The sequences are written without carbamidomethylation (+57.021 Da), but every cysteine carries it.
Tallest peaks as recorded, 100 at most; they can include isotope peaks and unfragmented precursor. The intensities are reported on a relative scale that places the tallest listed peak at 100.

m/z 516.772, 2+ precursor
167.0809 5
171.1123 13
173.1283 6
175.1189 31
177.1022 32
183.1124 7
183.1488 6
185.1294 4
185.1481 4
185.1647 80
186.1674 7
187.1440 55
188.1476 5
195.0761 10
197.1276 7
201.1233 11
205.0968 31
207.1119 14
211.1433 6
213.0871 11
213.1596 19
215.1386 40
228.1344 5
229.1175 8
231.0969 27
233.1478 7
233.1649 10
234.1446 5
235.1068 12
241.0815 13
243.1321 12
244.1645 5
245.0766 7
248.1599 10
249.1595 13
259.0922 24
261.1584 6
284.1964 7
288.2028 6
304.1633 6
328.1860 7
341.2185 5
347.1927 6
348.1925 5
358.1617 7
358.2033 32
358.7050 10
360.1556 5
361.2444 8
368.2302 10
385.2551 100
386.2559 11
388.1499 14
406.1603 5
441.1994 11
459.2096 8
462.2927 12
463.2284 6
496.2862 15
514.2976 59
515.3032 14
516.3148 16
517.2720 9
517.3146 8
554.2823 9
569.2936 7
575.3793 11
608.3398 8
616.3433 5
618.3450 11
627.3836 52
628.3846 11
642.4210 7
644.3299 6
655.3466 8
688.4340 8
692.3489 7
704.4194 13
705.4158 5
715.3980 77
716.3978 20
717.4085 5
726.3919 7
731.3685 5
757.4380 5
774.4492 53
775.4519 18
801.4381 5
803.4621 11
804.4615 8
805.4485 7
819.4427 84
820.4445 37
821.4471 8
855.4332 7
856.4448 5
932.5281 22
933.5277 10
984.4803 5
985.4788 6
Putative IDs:
1. EEFLEPIR: confident, 99%
Molecular formula: C47H73N11O15
Calculated mass: 1031.5288 Da
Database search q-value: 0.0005
Protein: Tryptophan--tRNA ligase (trpS, O67115)
Residues: 346-353
Taxon: Aquifex aeolicus
Neutral mass: 1031.529 Da
Cleavage: one end was not made by the enzyme
Order not fixed by the main ion series: none
Annotation:
- 175.12: y1
- 231.10: a2
- 241.08: b2-18
- 259.09: b2
- 288.20: y2
- 368.23: y3-17
- 385.26: y3
- 386.26: y3 isotope
- 388.15: b3-18
- 406.16: b3
- 496.29: y4-18
- 514.30: y4
- 515.30: y4 isotope
- 627.38: y5
- 628.38: y5 isotope
- 774.45: y6
- 775.45: y6 isotope

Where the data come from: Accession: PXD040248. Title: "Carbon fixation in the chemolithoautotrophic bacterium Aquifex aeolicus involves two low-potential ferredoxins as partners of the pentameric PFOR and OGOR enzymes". Taxon: Aquifex aeolicus. Experimental condition: strain: VF5; material: cells; medium: SME mineral medium with thiosulfate under H2/CO2; time: late exponential phase; extract: total protein extract (5% SDS), S-Trap digestion. Cleaved with trypsin. Fragment spectra were generated by HCD and measured on Q Exactive.